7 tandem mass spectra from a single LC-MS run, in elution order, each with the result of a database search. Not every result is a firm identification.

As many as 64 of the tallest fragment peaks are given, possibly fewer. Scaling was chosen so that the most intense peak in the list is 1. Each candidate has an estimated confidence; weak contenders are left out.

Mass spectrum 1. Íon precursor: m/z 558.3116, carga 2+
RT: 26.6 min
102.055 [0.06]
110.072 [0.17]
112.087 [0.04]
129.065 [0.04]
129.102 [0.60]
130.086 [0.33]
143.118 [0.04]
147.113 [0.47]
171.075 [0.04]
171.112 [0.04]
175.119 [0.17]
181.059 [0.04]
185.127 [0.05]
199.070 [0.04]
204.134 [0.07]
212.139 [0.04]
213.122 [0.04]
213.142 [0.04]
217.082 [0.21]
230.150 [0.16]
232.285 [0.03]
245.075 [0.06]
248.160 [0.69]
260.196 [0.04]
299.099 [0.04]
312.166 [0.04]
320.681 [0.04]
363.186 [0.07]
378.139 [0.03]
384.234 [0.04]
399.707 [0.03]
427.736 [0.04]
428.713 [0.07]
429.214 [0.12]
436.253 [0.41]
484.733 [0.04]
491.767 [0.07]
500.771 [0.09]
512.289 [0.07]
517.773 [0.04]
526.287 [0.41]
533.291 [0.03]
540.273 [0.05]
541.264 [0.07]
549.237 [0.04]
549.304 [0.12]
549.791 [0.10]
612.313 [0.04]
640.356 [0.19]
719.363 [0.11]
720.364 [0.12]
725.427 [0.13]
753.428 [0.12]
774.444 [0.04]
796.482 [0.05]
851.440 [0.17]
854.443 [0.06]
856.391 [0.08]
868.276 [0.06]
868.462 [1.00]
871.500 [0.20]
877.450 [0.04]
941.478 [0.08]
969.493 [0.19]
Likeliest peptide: RINQQLDTK [very high, 99%]
Matched intensity: 57%
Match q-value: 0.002
Precursor neutral mass: 1114.609 Da
Assigned peaks:
112.087: immonium R-NH3
129.102: y1-H2O
130.086: y1-NH3
147.113: y1
199.070: internal-DT-H2O
217.082: internal-DT
230.150: y2-H2O
248.160: y2
312.166: b5-NH3++
320.681: b5++
363.186: y3
384.234: b3
512.289: b4
549.304: prec-H2O++
549.791: prec-NH3++
640.356: b5
753.428: b6
851.440: b7-NH3
868.462: b7
969.493: b8

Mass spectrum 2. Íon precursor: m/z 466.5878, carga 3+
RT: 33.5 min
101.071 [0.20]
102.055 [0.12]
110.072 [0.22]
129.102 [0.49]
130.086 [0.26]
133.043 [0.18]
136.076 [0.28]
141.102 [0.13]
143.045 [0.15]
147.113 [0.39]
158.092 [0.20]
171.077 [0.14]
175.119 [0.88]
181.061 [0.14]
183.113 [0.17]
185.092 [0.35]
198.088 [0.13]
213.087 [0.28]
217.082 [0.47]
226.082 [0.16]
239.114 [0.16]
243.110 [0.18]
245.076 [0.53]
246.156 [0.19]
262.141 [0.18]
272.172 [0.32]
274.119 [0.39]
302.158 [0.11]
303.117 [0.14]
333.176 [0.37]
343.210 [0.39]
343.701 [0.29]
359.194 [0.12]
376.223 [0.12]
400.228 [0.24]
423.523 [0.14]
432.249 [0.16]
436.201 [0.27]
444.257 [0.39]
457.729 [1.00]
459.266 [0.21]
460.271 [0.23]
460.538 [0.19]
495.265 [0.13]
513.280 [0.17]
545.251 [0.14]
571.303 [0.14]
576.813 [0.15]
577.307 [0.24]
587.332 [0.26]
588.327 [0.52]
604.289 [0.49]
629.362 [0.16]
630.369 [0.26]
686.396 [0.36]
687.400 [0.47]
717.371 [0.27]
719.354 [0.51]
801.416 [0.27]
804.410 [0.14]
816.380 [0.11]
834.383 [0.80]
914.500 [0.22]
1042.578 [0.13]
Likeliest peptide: INQQLDTK(cam)QPR [moderate, 75%]
Precursor neutral mass: 1396.742 Da
Assigned peaks:
101.071: immonium Q
158.092: y1-NH3
175.119: y1
272.172: y2
343.701: y5++
400.228: y3
513.280: y8-NH3++
576.813: y9-H2O++
577.307: y9-NH3++
686.396: y5
801.416: y6
914.500: y7
1042.578: y8

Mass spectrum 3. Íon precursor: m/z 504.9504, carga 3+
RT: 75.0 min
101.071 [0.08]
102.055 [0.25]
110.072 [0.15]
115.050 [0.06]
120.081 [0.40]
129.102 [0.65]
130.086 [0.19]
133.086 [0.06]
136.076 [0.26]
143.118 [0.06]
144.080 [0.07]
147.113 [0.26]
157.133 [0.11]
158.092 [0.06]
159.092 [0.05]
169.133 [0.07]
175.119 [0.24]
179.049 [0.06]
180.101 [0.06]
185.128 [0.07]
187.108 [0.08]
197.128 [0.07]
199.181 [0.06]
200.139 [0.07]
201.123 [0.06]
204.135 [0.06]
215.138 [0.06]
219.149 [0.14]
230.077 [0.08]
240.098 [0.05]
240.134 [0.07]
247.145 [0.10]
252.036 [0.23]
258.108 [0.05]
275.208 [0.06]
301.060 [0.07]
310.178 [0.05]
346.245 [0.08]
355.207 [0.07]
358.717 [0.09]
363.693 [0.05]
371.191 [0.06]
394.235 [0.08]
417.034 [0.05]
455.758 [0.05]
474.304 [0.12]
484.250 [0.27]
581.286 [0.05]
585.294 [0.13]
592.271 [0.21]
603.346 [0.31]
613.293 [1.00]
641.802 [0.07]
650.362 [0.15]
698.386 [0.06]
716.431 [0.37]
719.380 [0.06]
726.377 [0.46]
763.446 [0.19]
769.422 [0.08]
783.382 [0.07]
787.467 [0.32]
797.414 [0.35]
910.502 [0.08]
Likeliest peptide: (fo)-RVAEELALEQAKK [moderate, 70%]
Precursor neutral mass: 1511.829 Da
Assigned peaks:
101.071: immonium Q
102.055: immonium E
129.102: y1-H2O
130.086: y1-NH3
147.113: y1
157.133: internal-LA-CO
185.128: internal-LA
200.139: internal-AK
240.098: internal-EQ-H2O
258.108: internal-EQ
275.208: y2
346.245: y3
355.207: b3
358.717: y6++
363.693: b6++
371.191: internal-LEQ
394.235: y7++
455.758: b8++
474.304: y4
484.250: b4
603.346: y5
613.293: b5
698.386: a6
716.431: y6
726.377: b6
769.422: a7
787.467: y7
797.414: b7
910.502: b8

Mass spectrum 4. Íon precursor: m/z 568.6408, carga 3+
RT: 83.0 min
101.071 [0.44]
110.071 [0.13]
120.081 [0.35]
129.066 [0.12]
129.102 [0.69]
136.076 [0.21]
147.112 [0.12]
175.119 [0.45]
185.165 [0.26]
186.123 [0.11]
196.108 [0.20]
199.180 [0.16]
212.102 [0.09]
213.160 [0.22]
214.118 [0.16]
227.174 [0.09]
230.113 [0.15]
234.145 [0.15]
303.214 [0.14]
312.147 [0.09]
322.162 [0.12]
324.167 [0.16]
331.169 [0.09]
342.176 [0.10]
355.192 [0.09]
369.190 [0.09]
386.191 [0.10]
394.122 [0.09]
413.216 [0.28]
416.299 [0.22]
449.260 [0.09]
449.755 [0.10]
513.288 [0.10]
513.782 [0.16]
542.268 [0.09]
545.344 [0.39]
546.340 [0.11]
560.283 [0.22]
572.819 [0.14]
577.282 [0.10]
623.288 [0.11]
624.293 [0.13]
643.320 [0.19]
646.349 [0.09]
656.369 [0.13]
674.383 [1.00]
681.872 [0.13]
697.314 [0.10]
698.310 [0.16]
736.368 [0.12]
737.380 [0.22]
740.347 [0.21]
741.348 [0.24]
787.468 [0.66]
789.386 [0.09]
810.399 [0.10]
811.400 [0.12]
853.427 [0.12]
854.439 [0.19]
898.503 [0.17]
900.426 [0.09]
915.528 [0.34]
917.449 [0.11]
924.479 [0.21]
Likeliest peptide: (fo)-GKQAFTQQIEELKR [high, 85%]
Matched intensity: 61%
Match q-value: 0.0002
Precursor neutral mass: 1702.901 Da
Assigned peaks:
101.071: immonium Q
120.081: immonium F
175.119: y1
186.123: a2
196.108: b2-H2O
212.102: internal-TQ-H2O
214.118: b2
230.113: internal-TQ
303.214: y2
322.162: b6-H2O++
324.167: b3-H2O
331.169: b6++
342.176: b3
386.191: b7-H2O++
413.216: b4
416.299: y3
449.260: y7-H2O++
449.755: y7-NH3++
513.288: y8-H2O++
513.782: y8-NH3++
542.268: b5-H2O
545.344: y4
560.283: b5
572.819: y9++
643.320: b6-H2O
646.349: y10++
656.369: y5-H2O
674.383: y5
681.872: y11++
787.468: y6
789.386: b7
898.503: y7-NH3
900.426: b8-NH3
915.528: y7
917.449: b8

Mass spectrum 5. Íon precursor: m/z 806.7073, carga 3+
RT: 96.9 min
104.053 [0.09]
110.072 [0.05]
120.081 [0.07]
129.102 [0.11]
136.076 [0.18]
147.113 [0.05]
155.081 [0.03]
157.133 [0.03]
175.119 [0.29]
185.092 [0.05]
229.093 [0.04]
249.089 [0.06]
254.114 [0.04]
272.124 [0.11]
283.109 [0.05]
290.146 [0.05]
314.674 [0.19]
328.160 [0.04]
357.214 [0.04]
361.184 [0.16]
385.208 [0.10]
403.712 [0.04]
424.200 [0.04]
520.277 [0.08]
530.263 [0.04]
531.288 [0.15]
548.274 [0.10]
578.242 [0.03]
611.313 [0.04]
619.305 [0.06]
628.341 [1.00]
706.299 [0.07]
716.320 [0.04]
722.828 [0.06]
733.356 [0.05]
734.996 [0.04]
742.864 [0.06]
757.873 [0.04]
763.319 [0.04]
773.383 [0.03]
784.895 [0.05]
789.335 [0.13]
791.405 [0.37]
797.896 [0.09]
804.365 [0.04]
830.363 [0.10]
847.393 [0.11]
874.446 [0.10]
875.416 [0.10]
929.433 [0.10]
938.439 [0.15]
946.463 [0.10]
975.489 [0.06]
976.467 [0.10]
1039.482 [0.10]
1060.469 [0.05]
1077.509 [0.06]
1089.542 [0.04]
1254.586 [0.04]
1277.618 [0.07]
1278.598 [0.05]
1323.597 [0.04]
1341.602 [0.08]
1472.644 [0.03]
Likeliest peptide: (fo)-KDLYANNVMSGGTTM(ox)YPGIADR [high, 85%]
Matched intensity: 78%
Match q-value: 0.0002
Precursor neutral mass: 2417.100 Da
Assigned peaks:
104.053: immonium M
129.102: a1
136.076: immonium Y
155.081: internal-PG
175.119: y1
229.093: internal-NN
249.089: internal-TM(ox)
254.114: b2-H2O
272.124: b2
290.146: y2
314.674: y6++
328.160: internal-NNV
357.214: a3
361.184: y3
385.208: b3
424.200: b7++
520.277: a4
530.263: b4-H2O
531.288: y5
548.274: b4
611.313: y6-NH3
619.305: b5
628.341: y6
716.320: b6-NH3
733.356: b6
791.405: y7
830.363: b7-NH3
847.393: b7
874.446: y8-CH4SO
929.433: b8-NH3
938.439: y8
946.463: b8
975.489: y9-CH4SO
1039.482: y9
1060.469: b9-NH3
1077.509: b9
1254.586: y12
1277.618: y13-CH4SO
1323.597: y13-H2O
1341.602: y13
1472.644: y14

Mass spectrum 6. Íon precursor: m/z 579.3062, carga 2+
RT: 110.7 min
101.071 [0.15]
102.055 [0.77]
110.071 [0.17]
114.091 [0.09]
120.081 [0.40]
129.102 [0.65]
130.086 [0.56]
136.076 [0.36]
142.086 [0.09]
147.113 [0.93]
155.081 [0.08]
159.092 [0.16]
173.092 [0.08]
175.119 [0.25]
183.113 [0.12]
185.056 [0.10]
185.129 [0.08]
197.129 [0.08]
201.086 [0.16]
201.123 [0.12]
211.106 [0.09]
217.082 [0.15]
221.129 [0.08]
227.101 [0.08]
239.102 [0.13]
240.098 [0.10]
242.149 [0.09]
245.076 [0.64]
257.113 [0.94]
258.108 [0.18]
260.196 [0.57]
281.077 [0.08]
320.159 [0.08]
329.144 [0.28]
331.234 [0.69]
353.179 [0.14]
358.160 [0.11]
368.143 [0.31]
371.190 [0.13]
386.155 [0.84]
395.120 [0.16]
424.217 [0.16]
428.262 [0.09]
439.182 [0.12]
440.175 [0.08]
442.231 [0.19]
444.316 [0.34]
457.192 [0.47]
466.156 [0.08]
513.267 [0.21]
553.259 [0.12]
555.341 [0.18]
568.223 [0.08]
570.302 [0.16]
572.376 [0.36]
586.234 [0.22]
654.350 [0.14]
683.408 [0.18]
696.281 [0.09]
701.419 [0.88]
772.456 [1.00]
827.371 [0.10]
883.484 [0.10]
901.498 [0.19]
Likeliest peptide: (fo)-LDEAEQLALK [low, 45%] / (fo)-LDEAEQIALK [low, 45%]
Leucine and isoleucine cannot be told apart here.
Precursor neutral mass: 1156.598 Da
Assigned peaks, assuming the first:
101.071: immonium Q
102.055: immonium E
114.091: a1
129.102: y1-H2O
130.086: y1-NH3
142.086: b1
147.113: y1
173.092: internal-EA-CO
185.129: internal-LA
201.086: internal-EA
217.082: internal-DE-CO
239.102: b2-H2O
240.098: internal-EQ-H2O
242.149: internal-QL
245.076: internal-DE
257.113: b2
258.108: internal-EQ
260.196: y2
329.144: internal-AEQ
331.234: y3
353.179: internal-EQL-H2O
358.160: a3
368.143: b3-H2O
371.190: internal-EQL
386.155: b3
439.182: b4-H2O
442.231: internal-AEQL
444.316: y4
457.192: b4
568.223: b5-H2O
570.302: prec-H2O++
572.376: y5
586.234: b5
683.408: y6-H2O
696.281: b6-H2O
701.419: y6
772.456: y7
827.371: b7
883.484: y8-H2O
901.498: y8

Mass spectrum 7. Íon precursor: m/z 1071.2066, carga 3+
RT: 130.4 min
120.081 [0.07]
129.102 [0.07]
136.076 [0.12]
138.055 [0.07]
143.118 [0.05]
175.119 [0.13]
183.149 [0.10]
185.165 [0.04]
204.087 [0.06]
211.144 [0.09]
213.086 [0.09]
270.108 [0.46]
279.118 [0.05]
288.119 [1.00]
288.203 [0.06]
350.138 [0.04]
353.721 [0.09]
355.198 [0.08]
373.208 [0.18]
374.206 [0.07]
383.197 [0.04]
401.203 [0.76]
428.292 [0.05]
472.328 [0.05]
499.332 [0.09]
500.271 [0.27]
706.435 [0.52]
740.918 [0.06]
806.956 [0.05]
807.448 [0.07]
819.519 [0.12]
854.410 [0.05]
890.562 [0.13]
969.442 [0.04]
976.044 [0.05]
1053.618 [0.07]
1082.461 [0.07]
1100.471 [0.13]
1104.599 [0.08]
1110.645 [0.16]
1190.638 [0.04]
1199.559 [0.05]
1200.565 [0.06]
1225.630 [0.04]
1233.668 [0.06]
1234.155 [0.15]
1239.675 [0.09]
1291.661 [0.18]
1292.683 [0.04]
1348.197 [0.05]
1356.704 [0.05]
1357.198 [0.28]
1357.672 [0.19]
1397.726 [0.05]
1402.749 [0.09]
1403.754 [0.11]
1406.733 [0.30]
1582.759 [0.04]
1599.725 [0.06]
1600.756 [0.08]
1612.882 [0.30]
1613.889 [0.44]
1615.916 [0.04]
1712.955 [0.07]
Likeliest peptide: (fo)-TTGIVMDSGDGVTHTVPIYEGYALPHAILR [low, 40%]
Precursor neutral mass: 3210.598 Da
Assigned peaks:
136.076: immonium Y
175.119: y1
183.149: internal-PI-CO
211.144: internal-PI
213.086: b2-H2O
270.108: b3-H2O
288.119: b3
288.203: y2
353.721: y6++
373.208: a4
374.206: internal-PIY
383.197: b4-H2O
401.203: b4
472.328: y4
500.271: b5
706.435: y6
819.519: y7
890.562: y8
1053.618: y9
1110.645: y10
1239.675: y11
1402.749: y12
1403.754: y12 isotope
1599.725: b16
1612.882: y14
1613.889: y14 isotope

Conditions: In terms of species, the sample is from Mus musculus. Conditions of this sample: genotype: wild type; material: skeletal muscle; extract: integral membrane fraction (carbonate-extracted); time: adult. The proteins had been digested by trypsin.